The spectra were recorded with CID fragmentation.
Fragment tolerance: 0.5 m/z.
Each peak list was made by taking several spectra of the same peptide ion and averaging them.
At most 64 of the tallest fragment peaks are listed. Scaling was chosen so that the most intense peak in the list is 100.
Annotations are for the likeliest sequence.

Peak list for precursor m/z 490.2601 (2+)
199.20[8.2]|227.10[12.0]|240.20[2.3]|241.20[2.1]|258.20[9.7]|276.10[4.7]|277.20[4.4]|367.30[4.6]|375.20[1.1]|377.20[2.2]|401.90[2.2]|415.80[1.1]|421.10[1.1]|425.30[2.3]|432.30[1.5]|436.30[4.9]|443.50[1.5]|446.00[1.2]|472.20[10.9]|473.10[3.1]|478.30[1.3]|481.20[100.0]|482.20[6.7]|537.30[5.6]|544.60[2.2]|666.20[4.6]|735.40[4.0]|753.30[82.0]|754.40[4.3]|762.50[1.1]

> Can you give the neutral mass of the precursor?
First m/z − 1.00728, then × 2: 978.506 Da.

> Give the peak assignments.
436.30: y4, 537.30: y5, 666.20: y6, 753.30: y7, 377.20: y7^2, 227.10: b2, 735.40: y7-H2O, 425.30: b4-H2O, 199.20: a2, 481.20: precursor-H2O^2, 754.40: y7 iso1

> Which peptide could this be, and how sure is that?
  LLSETAM(ox)AK (99%)

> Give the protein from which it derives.
Transcription initiation factor TFIID subunit 3 (taf3, Q9P6P0), residues 48 to 56.

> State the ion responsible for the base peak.
Peak m/z 481.20 -> precursor-H2O^2: the whole peptide after loss of water.